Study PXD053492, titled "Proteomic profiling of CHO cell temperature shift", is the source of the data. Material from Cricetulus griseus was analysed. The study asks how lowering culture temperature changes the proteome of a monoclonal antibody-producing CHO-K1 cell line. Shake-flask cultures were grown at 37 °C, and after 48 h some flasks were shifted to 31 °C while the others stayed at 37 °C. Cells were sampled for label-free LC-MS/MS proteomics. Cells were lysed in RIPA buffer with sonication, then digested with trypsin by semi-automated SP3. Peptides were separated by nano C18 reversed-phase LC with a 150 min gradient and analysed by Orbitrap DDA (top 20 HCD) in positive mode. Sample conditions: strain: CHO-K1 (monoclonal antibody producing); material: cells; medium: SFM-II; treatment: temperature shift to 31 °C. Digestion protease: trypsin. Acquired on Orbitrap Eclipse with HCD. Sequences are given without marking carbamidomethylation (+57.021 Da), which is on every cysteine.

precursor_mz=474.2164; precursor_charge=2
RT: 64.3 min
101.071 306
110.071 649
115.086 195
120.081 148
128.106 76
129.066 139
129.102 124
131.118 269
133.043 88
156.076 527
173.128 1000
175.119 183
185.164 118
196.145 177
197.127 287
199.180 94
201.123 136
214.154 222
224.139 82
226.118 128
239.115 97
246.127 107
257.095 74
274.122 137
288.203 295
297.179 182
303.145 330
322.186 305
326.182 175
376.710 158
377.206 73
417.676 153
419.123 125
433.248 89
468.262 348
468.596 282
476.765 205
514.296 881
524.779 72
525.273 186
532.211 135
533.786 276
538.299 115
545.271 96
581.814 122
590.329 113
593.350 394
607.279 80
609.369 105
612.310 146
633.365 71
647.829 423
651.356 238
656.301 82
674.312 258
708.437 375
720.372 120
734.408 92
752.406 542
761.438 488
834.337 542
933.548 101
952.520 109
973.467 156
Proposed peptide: ICEELFH
Reliability: 99%
Not ruled out: nothing close
Formula: C42H62N10O13S
Error: -3.8 ppm
Intensity explained: 23%
Cleavages seen: 6 of 6
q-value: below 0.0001
Observed mass: 946.418 Da
Peak identities:
ion	m/z
y1	156.076
y2	303.145
y4	545.271
y5	674.312
y6	834.337
y6^2	417.676
b2	274.122
b4	532.211
y5-H2O	656.301
a2	246.127
int(CEE)	419.123
imm. H	110.071
imm. F	120.081
imm. C(cam)	133.043
Likely also present: QLLNSITHPEIR (3+, m/z 474.26): y1 175.119, y2 288.203, y4 514.296, y5 651.356, y6 752.406, y8 952.520